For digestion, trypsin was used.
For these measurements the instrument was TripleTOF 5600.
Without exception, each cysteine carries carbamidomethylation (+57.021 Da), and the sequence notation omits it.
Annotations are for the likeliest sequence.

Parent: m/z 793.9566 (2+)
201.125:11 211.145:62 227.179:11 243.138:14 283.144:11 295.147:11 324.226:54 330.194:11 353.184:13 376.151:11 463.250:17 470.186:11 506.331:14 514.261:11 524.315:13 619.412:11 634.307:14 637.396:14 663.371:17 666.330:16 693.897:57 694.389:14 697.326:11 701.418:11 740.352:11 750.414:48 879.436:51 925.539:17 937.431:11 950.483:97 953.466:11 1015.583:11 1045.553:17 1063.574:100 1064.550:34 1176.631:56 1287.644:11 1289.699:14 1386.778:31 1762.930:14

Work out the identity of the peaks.
463.250 = y5, 663.371 = y7, 750.414 = y8, 879.436 = y9, 950.483 = y10, 1063.574 = y11, 1176.631 = y12, 1386.778 = y14, 693.897 = y14(2+), 201.125 = b2, 1045.553 = y11-H2O, 506.331 = b5-H2O, 619.412 = b6-H2O, 211.145 = internal PL, 637.396 = internal PLLLAE

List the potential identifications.
TVPLLLAESSLSGTAK
Confidence: confident
Alternative assignments: -

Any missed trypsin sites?
None present.